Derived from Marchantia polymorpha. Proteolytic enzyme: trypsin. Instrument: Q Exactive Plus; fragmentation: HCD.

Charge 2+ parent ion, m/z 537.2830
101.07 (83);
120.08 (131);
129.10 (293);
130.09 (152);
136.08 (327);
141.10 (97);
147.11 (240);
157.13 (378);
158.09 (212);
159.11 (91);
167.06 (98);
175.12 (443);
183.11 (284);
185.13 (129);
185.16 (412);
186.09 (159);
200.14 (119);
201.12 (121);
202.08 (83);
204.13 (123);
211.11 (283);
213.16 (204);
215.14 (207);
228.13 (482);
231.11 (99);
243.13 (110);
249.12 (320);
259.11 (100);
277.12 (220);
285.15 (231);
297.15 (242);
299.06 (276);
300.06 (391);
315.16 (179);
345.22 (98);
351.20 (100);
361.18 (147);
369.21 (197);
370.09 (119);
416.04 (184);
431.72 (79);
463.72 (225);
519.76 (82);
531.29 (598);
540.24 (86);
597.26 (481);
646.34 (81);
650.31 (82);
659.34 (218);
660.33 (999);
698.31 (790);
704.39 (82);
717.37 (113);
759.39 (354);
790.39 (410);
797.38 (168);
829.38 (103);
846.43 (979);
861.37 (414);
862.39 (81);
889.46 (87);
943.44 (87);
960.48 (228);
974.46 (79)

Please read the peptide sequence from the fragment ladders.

The precursor sits at m/z 537.2830 with charge 2+, so the neutral mass is 1072.551 Da.

y ions: C-terminus first, starting mass water plus a proton (19.018):
y1 175.12: +156.10 = R
y? 361.18: +186.06 = a gap, perhaps W, or A + D, or E + G
y? 531.29: +170.11 = a gap, perhaps A + V, or G + L/I
y? 660.33: +129.04 = E
y? 759.39: +99.06 = V
y? 846.43: +87.04 = S
y? 960.48: +114.05 = N
Delta mass, final y ion to intact peptide (MH+): 113.08 = L/I

The b ions, taken from the N-terminus, build up from a proton (1.007):
b2 228.13: +227.12 = a gap, perhaps A + R, or L/I + N, or Q + V
b3 315.16: +87.03 = S

Partial sequence: LNSVE(170.11 Da)(186.06 Da)R. Leu and Ile weigh the same, so both are written L.

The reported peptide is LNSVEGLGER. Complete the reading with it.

- GL: calculated 170.106, observed 170.11
- GE: calculated 186.064, observed 186.06
Whole peptide: calculated 1072.551 Da, measured 1072.551.

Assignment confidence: very strong
Fragment matches: 158.09 = y1-NH3+, 175.12 = y1+, 200.14 = a2+, 211.11 = b2-NH3+, 228.13 = b2+, 297.15 = b3-H2O+, 315.16 = b3+, 361.18 = y3+, 531.29 = y5+, 660.33 = y6+, 759.39 = y7+, 846.43 = y8+, 943.44 = y9-NH3+, 960.48 = y9+